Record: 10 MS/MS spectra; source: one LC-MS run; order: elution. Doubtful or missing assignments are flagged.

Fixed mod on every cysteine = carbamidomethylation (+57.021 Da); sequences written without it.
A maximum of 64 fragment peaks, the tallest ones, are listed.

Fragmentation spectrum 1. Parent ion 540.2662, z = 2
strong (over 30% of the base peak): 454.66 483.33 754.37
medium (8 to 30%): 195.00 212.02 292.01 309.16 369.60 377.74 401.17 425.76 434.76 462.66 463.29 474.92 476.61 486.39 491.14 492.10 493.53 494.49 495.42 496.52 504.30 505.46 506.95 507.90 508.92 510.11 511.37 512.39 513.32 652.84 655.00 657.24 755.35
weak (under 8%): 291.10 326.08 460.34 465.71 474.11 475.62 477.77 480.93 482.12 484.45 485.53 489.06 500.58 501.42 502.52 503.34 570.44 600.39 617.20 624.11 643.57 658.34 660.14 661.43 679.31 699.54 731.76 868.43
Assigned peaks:
* 195.00 = b2-NH3
* 212.02 = b2
* 309.16 = b3-NH3
* 326.08 = b3
* 377.74 = y7^2+
* 401.17 = y3
* 434.76 = y8^2+
* 483.33 = y9^2+
* 600.39 = y5
* 657.24 = y6
* 679.31 = b7
* 754.37 = y7
* 755.35 = y7 isotope
* 868.43 = y8
Sequence: NPNPGAQPER, probable
Modified residues: none | Molecular formula: C44H70N16O16 | Monoisotopic mass: 1078.5156 Da | Error: +2.1 ppm | Share of listed intensity explained: 34%

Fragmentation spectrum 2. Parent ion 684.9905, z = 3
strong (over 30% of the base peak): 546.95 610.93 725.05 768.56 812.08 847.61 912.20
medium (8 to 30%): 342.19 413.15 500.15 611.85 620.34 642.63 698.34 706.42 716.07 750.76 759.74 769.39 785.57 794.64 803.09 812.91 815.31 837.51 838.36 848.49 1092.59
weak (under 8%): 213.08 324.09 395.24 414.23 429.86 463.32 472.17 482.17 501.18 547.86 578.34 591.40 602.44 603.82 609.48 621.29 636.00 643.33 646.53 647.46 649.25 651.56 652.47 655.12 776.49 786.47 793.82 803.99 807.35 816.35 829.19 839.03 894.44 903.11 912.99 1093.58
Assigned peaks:
* 213.08 = b2-H2O
* 342.19 = b3-H2O
* 413.15 = b4-H2O
* 414.23 = b4-H2O isotope
* 463.32 = y4
* 500.15 = b5-H2O
* 501.18 = b5-H2O isotope
* 546.95 = y10^2+
* 578.34 = y5
* 610.93 = y11^2+
* 706.42 = y6
* 725.05 = y13^2+
* 768.56 = y14^2+
* 803.09 = y15-H2O^2+
* 807.35 = y7
* 812.08 = y15^2+
* 815.31 = b8-H2O
* 816.35 = b8-H2O isotope
* 837.51 = b16-H2O^2+
* 847.61 = y16^2+
* 894.44 = y8
* 912.20 = y17^2+
* 1092.59 = y10
* 1093.58 = y10 isotope
Sequence: ETEASSEVKPTSTQDTSQK, secure
Modified residues: none | Molecular formula: C82H137N23O38 | Monoisotopic mass: 2051.9495 Da | Error: +0.1 ppm | Share of listed intensity explained: 62%

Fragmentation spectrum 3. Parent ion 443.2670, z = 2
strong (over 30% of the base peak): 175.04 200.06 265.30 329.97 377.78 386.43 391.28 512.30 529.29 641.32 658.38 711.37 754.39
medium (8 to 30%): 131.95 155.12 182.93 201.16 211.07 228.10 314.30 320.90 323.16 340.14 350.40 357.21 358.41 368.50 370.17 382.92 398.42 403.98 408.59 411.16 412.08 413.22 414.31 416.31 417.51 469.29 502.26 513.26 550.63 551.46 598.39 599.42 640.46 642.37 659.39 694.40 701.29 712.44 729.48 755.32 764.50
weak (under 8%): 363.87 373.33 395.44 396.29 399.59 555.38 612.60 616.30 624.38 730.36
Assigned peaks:
* 175.04 = y1
* 200.06 = a2
* 211.07 = b2-NH3
* 228.10 = b2
* 265.30 = y4^2+
* 329.97 = y5^2+
* 340.14 = b3-NH3
* 357.21 = b3
* 386.43 = y6^2+
* 413.22 = y3-NH3
* 414.31 = y3-NH3 isotope
* 529.29 = y4
* 555.38 = b5
* 658.38 = y5
* 659.39 = y5 isotope
* 711.37 = b6
* 712.44 = b6 isotope
Sequence: NIEVVRR, favoured

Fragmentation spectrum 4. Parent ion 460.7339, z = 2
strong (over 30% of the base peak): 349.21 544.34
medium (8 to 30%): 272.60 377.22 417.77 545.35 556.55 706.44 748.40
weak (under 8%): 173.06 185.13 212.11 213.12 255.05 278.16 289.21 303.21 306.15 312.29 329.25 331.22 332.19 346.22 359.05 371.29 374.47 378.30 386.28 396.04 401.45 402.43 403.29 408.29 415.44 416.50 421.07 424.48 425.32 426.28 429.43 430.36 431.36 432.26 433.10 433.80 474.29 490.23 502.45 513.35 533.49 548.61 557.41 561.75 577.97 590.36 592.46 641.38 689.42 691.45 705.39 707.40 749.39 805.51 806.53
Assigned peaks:
* 212.11 = b2-H2O
* 272.60 = y4^2+
* 303.21 = y2
* 349.21 = a3
* 359.05 = b3-H2O
* 377.22 = b3
* 378.30 = b3 isotope
* 431.36 = y3
* 490.23 = b4
* 544.34 = y4
* 545.35 = y4 isotope
* 691.45 = y5
Sequence: DNFLQQR, favoured

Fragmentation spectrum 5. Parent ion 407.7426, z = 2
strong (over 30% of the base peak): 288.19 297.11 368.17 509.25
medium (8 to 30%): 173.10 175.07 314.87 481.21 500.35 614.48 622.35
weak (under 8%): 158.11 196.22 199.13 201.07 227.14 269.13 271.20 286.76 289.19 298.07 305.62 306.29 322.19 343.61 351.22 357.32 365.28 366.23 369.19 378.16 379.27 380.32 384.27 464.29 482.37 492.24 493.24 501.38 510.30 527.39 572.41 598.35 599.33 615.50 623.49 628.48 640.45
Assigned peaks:
* 175.07 = y1
* 271.20 = y2-NH3
* 288.19 = y2
* 297.11 = b3-H2O
* 314.87 = y5^2+ or b3
* 500.35 = y4
* 501.38 = y4 isotope
* 509.25 = b5-H2O
* 622.35 = b6-H2O
* 623.49 = b6-H2O isotope
Sequence: EGQVIIR, probable
Modified residues: none | Molecular formula: C35H63N11O11 | Monoisotopic mass: 813.4709 Da | Error: -0.3 ppm | Share of listed intensity explained: 59%

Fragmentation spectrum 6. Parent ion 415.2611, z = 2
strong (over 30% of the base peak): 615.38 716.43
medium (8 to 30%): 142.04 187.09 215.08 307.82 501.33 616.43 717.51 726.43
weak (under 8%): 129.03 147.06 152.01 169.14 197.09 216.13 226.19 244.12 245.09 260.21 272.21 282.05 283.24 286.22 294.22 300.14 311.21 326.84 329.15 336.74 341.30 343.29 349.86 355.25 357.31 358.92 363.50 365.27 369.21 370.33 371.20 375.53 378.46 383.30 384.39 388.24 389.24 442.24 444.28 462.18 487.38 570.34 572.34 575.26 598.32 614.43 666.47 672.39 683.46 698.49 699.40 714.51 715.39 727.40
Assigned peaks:
* 187.09 = a2
* 197.09 = b2-H2O
* 215.08 = b2
* 311.21 = b3-H2O
* 329.15 = b3
* 370.33 = y3-H2O
* 388.24 = y3
* 389.24 = y3 isotope
* 442.24 = b4
* 501.33 = y4
* 615.38 = y5
* 616.43 = y5 isotope
* 683.46 = b6
* 698.49 = y6-H2O
* 699.40 = y6-NH3
* 716.43 = y6
* 717.51 = y6 isotope
Sequence: LTNIIQK, favoured

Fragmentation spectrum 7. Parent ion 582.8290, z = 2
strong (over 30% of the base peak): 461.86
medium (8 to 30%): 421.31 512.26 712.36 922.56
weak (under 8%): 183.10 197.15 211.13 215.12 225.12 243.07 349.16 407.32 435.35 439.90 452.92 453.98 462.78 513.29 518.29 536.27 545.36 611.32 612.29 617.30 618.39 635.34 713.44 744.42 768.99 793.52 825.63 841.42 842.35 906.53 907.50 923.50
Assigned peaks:
* 215.12 = a2
* 243.07 = b2
* 349.16 = y3
* 452.92 = y8-H2O^2+
* 461.86 = y8^2+
* 512.26 = y4
* 513.29 = y4 isotope
* 518.29 = y9^2+
* 536.27 = b5-H2O
* 611.32 = y5
* 612.29 = y5 isotope
* 712.36 = y6
* 713.44 = y6 isotope
* 922.56 = y8
* 923.50 = y8 isotope
Sequence: EIPITVYTTK, secure
Modified residues: none | Molecular formula: C54H89N11O17 | Monoisotopic mass: 1163.6438 Da | Error: -0.3 ppm | Share of listed intensity explained: 77%

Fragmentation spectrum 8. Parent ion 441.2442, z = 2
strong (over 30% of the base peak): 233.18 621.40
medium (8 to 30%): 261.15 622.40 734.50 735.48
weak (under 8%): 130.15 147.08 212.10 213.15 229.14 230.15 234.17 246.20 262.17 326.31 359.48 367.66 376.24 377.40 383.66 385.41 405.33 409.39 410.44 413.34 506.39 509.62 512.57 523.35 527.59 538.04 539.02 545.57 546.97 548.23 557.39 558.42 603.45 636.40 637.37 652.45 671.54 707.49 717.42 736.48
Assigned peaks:
* 147.08 = y1
* 229.14 = y2-NH3
* 233.18 = a2
* 246.20 = y2
* 261.15 = b2
* 376.24 = b3
* 506.39 = y4
* 621.40 = y5
* 622.40 = y5 isotope
* 636.40 = b5
* 734.50 = y6
* 735.48 = b6
* 736.48 = b6 isotope
Sequence: FLDM[Oxidation]LVK, probable
Modified residues: oxidation on M4 | Molecular formula: C41H68N8O11S | Monoisotopic mass: 880.4728 Da | Error: +1.2 ppm | Share of listed intensity explained: 76%

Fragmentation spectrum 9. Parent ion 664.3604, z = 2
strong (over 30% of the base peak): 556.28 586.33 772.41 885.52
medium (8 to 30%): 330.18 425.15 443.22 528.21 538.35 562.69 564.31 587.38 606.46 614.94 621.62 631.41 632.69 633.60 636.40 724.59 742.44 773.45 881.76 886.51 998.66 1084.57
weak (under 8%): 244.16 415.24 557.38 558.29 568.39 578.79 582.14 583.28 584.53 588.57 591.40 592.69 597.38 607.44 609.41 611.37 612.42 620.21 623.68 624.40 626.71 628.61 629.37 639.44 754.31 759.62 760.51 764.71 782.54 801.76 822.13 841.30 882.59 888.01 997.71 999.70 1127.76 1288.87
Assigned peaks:
* 330.18 = b3
* 415.24 = a4
* 425.15 = b4-H2O or y4-H2O
* 443.22 = y4 or b4
* 538.35 = b5-H2O or y5-H2O
* 556.28 = y5
* 557.38 = y5 isotope
* 564.31 = y10^2+
* 772.41 = y7
* 773.45 = y7 isotope
* 885.52 = y8
* 886.51 = y8 isotope
* 998.66 = y9
* 999.70 = y9 isotope
* 1127.76 = y10
Sequence: LSEILESLGNPR, favoured

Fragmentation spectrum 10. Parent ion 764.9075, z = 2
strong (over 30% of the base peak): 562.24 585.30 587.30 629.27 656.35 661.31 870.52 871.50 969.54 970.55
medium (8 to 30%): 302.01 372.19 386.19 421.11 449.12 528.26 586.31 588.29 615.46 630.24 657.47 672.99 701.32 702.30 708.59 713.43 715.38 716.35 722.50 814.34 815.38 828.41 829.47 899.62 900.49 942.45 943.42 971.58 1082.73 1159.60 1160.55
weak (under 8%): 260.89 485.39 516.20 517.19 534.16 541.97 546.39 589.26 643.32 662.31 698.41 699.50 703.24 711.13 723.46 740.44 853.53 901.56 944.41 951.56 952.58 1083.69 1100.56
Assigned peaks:
* 587.30 = y5
* 630.24 = b6
* 698.41 = y6-NH3
* 699.50 = y13^2+
* 701.32 = b7
* 715.38 = y6
* 814.34 = b8
* 828.41 = y7
* 899.62 = y8
* 942.45 = b9
* 970.55 = y9
* 971.58 = y9 isotope
Sequence: MAQVEAALQPETLK, favoured

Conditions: For digestion, trypsin was used. Peptides were fragmented with CID and the spectra were recorded on LTQ Orbitrap Velos. Low-resolution MS/MS; allow 0.5 m/z on fragment masses.